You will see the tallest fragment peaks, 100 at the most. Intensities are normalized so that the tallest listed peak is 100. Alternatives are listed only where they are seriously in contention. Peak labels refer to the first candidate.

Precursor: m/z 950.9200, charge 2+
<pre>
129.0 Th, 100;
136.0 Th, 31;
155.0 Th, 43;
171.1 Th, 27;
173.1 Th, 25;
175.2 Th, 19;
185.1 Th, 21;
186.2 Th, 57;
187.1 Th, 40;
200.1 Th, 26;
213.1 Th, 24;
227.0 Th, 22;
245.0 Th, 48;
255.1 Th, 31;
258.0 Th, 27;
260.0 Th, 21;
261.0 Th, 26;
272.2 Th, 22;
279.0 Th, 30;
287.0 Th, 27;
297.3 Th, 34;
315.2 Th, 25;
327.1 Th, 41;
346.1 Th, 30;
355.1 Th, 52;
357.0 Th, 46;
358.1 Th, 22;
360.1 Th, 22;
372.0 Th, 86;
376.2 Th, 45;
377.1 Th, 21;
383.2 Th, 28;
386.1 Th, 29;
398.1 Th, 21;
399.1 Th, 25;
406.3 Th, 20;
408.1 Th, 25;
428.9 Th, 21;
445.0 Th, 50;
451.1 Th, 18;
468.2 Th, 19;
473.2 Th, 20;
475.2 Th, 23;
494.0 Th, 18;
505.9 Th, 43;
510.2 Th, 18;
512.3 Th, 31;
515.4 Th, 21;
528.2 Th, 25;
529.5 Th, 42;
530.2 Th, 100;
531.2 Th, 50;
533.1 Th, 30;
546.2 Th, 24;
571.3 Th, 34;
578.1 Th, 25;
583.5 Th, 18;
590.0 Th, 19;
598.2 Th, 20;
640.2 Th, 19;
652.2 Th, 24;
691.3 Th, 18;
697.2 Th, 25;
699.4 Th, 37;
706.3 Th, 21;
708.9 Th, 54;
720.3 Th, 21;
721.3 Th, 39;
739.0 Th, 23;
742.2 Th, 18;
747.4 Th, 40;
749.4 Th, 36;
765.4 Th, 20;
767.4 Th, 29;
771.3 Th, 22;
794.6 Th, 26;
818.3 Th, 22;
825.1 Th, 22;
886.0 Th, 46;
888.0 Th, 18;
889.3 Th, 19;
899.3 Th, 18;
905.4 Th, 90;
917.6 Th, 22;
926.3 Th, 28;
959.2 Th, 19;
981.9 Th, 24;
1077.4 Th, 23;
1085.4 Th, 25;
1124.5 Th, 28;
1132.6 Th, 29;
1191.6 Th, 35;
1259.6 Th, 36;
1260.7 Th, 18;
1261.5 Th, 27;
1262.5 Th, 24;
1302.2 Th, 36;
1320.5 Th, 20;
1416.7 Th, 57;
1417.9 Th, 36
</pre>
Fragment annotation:
mz,ion
175.2,y1
315.2,b3
346.1,y3
355.1,b4-NH3
372.0,b4
468.2,b5-NH3
475.2,y4
546.2,y5
708.9,y16++
749.4,b9-H2O
765.4,y17++
767.4,b9
905.4,y9
1077.4,y11
1191.6,y13
1416.7,y16
Proposed peptide: DAQGLPGAGGGDNSGTAENGR [99%]
Calculated monoisotopic mass: 1899.8307 Da; Matched intensity: 20%; Backbone bonds with an ion: 11 of 20; Protein match: R3H domain containing 2 (R3hdm2, A0A0G2K4E8); Protein positions: 971-991; Organism: Rattus norvegicus

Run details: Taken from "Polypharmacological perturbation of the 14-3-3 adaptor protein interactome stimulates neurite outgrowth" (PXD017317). Taxonomy: Rattus norvegicus. The sample was digested using trypsin. Analysis was carried out on Orbitrap Fusion. Fragment m/z values are accurate only to about 0.5.